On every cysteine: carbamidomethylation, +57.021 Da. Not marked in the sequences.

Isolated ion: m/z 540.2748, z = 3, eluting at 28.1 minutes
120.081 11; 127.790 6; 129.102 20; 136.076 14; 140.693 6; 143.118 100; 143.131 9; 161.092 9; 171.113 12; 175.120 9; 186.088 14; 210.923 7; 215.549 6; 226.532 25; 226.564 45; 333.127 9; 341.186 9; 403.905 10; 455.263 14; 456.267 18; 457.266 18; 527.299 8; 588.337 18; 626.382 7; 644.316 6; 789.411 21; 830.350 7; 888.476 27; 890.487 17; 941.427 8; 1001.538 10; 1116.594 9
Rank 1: GIGGAM(+15.99)DLVSNPDKTK (probable, 90%)
Mods: oxidation on M6
Elemental formula: C67H115N19O25S
Calculated mass: 1617.8032 Da
Precursor mass error: -0.4 ppm
Matched intensity: 43%
Bonds covered: 5 of 15
Neutral mass: 1617.803 Da
Residues the ladder does not order: G1-I2, G3-M6, D7-L8, S10-N11, P12-K16
Labelled peaks:
120.081 11 [?]; 127.790 6 [?]; 129.102 20 [y1-H2O]; 136.076 14 [?]; 140.693 6 [?]; 143.118 100 [a2]; 143.131 9 [?]; 161.092 9 [?]; 171.113 12 [b2]; 175.120 9 [?]; 186.088 14 [internal-GGA]; 210.923 7 [?]; 215.549 6 [?]; 226.532 25 [?]; 226.564 45 [?]; 333.127 9 [?]; 341.186 9 [?]; 403.905 10 [?]; 455.263 14 [?]; 456.267 18 [?]; 457.266 18 [?]; 527.299 8 [?]; 588.337 18 [y5]; 626.382 7 [?]; 644.316 6 [?]; 789.411 21 [y7]; 830.350 7 [?]; 888.476 27 [y8]; 890.487 17 [?]; 941.427 8 [?]; 1001.538 10 [?]; 1116.594 9 [y10]

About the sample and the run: The sample comes from Fomitopsis pinicola. Digestion protease: trypsin. For these measurements the instrument was Orbitrap Exploris 480.